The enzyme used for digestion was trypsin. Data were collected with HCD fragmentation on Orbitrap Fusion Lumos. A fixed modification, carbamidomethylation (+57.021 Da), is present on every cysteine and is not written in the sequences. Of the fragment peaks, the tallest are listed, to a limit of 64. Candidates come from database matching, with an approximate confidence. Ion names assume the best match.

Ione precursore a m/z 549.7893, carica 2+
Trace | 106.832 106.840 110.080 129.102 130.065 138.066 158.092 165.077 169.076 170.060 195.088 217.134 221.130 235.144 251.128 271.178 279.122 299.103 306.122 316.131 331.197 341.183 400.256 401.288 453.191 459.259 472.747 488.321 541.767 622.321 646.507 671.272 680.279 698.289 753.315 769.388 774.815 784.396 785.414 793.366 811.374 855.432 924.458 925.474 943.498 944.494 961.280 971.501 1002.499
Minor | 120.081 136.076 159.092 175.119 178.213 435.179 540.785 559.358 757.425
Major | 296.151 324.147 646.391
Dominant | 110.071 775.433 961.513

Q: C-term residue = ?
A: Arginine [R].

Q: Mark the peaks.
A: y1 at 175.119, y3 at 401.288, y4 at 488.321, y5 at 559.358, y6 at 646.391, y7 at 775.433, y8 at 961.513, b2 at 324.147, b3 at 453.191, b6 at 698.289, b7 at 811.374, b8 at 924.458, y1-NH3 at 158.092, y2-NH3 at 271.178, y7-H2O at 757.425, y8-H2O at 943.498, y8-NH3 at 944.494, y8-NH3²⁺ at 472.747, b3-H2O at 435.179, b6-H2O at 680.279, b7-H2O at 793.366, a2 at 296.151, prec-H2O²⁺ at 540.785, int WE at 316.131, immonium H at 110.071, immonium W at 159.092

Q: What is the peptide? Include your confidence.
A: HWESASLLR
How sure: 99%
Other possibilities: none found

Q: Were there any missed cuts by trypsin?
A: No.